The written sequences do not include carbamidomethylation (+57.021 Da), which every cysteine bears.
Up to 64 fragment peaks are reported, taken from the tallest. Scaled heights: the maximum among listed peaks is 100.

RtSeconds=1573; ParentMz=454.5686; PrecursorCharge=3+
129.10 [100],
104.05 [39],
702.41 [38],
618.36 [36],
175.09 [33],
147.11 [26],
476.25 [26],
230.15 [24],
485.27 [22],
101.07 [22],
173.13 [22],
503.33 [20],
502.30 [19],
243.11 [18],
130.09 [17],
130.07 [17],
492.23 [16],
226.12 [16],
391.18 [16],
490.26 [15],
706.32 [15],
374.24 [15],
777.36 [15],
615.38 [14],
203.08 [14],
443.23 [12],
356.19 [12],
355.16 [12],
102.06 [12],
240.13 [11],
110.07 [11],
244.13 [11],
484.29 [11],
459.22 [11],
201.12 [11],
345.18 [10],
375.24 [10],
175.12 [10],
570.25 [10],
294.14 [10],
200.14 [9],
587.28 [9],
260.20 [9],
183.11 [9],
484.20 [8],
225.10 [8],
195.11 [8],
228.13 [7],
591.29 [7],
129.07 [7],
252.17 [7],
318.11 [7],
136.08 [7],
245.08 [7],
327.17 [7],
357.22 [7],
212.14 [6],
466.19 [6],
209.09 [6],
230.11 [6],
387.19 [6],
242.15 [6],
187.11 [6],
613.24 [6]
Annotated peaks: 147.11: y1 +K | 503.33: y4 +SIR | 252.17: y4^2 | 618.36: y5 +D | 129.10: y1-18 | 130.09: y1-17 | 200.14: y3-17^2 | 357.22: y6-18^2 | 240.13: b2-18 | 355.16: b3-18 | 484.20: b4-18 | 613.24: b5-18 | 102.06: a1 | 230.15: a2 | 345.18: a3
Candidate: EKDEEIDSIRK
Probability correct: 0.90
Could also be: n/a
Mods: none | Formula: C56H96N16O23 | Theoretical neutral mass: 1360.6834 Da | Cleavages seen: 3 of 10 | Protein: Paramyosin (MEDL_24660, A0A8S3RM96) | Protein positions: 504-514 | Neutral mass: 1360.684 Da
Likely co-fragmented peptide: DKTNQASIQNIK (3+, m/z 453.91): 244.13: b2 | 260.20: y2 | 374.24: y3 | 459.22: b4 | 502.30: y4 | 587.28: b5 | 615.38: y5 | 702.41: y6

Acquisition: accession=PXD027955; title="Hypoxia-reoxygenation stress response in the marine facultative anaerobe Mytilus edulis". The sample under study is from Mytilus edulis. Recorded for this sample: material: digestive gland mitochondria; extract: phosphoprotein enrichment; treatment: normoxic control. The digesting enzyme was trypsin. Note that the instrument was Q Exactive.